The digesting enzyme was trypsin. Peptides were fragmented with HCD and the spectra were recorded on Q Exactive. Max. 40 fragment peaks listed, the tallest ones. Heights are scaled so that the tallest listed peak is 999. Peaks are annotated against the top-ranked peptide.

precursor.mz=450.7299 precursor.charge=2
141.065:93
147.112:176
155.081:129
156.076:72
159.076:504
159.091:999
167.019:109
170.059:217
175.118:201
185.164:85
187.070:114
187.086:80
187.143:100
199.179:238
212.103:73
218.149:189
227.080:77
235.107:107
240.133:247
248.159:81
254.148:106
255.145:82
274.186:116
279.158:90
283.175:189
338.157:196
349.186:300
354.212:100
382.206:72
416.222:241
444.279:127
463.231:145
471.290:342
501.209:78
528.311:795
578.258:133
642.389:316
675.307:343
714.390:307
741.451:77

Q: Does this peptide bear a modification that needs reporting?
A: No.

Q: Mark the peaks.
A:
147.112  y1 +K
218.149  y2 +A
471.290  y5 +PGV
528.311  y6 +G
714.390  y7 +W
187.070  b2 +DA
349.186  y7-NH3^2
159.076  a2
155.081  internal GP
212.103  internal GPG
254.148  internal PGV
159.091  Imm-W

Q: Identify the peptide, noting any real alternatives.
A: DAWGPGVAK
Confidence: 90%
Next best: none close